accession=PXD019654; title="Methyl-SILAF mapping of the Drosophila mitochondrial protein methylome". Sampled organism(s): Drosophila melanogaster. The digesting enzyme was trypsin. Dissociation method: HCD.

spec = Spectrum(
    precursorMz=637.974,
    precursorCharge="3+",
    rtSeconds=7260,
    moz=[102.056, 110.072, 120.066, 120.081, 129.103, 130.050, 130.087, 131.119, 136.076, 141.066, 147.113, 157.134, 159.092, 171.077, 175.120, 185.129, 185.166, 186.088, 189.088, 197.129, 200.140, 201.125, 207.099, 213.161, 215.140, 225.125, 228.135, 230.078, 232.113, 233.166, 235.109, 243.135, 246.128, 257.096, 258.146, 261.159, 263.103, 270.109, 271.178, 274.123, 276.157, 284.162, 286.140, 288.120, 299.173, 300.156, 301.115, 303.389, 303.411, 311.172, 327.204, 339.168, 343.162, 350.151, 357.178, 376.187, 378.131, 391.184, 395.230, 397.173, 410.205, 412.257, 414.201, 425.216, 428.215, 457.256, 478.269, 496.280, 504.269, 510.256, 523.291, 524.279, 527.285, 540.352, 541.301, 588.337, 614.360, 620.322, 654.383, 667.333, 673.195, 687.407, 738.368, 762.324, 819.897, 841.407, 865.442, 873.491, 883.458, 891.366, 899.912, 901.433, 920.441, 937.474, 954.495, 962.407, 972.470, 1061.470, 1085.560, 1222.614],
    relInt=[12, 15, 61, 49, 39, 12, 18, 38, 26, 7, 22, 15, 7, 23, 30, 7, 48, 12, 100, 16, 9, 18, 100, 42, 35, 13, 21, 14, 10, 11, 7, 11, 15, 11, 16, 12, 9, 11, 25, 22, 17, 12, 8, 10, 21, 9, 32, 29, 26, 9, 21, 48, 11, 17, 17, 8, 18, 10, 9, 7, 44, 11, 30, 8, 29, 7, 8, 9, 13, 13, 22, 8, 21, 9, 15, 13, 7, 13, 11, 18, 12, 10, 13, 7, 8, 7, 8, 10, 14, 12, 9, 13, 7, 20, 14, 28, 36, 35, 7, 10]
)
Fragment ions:
147.113 y(1) +K
276.157 y(2) +E
391.184 y(3) +D
504.269 y(4) +L
667.333 y(5) +Y
738.368 y(6) +A
901.433 y(7) +Y
972.470 y(8) +A
1085.560 y(9) +L
1222.614 y(10) +H
819.897 y(14)^2
899.912 y(15)^2 +C(cam)
274.123 b(2) +LC(cam)
129.103 y(1)-H2O
130.087 y(1)-NH3
258.146 y(2)-H2O
246.128 a(2)
102.056 immonium E
110.072 immonium H
136.076 immonium Y
Putative peptide: LC(cam)VEGMHLAYAYLDEK (99%)
Chemical formula: C85H130N20O26S2; Calculated mass: 1910.8907 Da; Cleavages seen: 12 of 15; Protein's organism: Drosophila melanogaster; Precursor neutral mass: 1910.900 Da